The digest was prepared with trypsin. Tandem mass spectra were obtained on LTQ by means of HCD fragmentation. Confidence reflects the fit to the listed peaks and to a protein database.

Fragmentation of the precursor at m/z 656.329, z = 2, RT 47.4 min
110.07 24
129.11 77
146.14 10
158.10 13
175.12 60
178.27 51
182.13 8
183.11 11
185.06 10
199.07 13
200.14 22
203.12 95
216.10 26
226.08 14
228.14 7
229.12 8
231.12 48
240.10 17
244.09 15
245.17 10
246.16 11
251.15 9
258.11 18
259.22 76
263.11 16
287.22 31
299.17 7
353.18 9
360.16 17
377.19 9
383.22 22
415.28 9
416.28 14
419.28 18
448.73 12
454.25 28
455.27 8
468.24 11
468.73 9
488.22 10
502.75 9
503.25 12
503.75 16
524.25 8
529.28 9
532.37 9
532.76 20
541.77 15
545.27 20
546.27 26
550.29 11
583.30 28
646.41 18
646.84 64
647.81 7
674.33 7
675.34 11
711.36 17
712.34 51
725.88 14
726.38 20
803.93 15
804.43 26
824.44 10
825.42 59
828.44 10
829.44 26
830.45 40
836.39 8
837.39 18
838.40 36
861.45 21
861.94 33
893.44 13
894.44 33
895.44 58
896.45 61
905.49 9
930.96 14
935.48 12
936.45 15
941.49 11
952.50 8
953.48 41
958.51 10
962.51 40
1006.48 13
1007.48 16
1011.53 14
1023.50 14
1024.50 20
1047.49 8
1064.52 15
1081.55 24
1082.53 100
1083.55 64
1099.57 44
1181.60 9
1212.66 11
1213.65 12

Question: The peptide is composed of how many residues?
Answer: A total of 11 residues.

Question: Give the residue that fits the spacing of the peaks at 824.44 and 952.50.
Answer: The gap amounts to 128.06; the matching residue is glutamine (Q) at residue mass 128.06.

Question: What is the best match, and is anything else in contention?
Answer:
1. MVEQLEQAHAR 98%

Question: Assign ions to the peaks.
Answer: imm. H (110.07), y1 (175.12), a2 (203.12), b2 (231.12), y2 (246.16), b3 (360.16), y3 (383.22), y4 (454.25), y8-NH3++ (468.24), b4 (488.22), y9-NH3++ (532.76), b5-H2O (583.30), p-NH3++ (647.81), y6 (711.36), b6-H2O (712.34), y7 (824.44), y8-NH3 (935.48), y8 (952.50), y9-NH3 (1064.52), y9 (1081.55)